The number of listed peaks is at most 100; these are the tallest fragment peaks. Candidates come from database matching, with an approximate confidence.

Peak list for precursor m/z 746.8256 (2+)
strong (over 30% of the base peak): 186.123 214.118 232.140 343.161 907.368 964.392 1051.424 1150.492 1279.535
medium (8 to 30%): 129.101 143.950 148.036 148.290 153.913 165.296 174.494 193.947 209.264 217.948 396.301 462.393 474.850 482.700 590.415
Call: NVEVSGPYM[+31.9898]HDGR
Estimated confidence: high, 85%
Chemical formula: C61H93N19O23S | Explained intensity: 75% | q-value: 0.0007 | Species: Flavobacterium johnsoniae | Observed mass: 1491.637 Da
Explained peaks: 232.14 y2; 907.37 y7; 964.39 y8; 482.70 y8^2; 1051.42 y9; 1150.49 y10; 1279.54 y11; 214.12 b2; 343.16 b3; 186.12 a2

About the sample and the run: The biological source of the sample is Flavobacterium johnsoniae UW101. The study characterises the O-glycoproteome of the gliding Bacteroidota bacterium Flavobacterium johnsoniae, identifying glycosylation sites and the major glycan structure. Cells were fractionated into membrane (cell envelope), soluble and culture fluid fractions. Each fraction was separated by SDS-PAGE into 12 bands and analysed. Enzyme used for proteolysis: trypsin. Instrument | Orbitrap Fusion Lumos.